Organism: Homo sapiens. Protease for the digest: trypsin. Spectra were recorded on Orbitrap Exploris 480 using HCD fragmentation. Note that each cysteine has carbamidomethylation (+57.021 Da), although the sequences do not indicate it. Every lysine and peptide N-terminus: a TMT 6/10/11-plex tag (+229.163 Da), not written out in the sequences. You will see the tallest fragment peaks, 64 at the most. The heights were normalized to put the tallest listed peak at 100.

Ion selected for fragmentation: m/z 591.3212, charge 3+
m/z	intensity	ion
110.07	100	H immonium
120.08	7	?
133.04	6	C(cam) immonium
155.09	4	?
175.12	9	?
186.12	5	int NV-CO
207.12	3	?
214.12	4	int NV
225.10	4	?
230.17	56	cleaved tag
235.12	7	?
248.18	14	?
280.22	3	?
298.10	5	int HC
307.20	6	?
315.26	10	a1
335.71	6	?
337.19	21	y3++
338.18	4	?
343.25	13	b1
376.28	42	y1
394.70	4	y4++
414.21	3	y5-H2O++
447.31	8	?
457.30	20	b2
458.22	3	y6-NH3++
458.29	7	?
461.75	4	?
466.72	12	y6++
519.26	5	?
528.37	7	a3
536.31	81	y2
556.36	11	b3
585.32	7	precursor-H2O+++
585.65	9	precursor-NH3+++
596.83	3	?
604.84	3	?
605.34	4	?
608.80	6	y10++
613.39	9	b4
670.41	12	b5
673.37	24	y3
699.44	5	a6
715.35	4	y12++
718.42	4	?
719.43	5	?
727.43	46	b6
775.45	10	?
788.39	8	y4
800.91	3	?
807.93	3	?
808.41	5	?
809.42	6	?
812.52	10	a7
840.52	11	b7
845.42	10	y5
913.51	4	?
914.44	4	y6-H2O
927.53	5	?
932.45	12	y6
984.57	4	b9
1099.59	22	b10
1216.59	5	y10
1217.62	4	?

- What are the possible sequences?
  INVGGGLSGDHCK
Confidence in the match: firm

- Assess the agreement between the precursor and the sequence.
  The computed m/z is 591.3224; the error is therefore -2.0 ppm.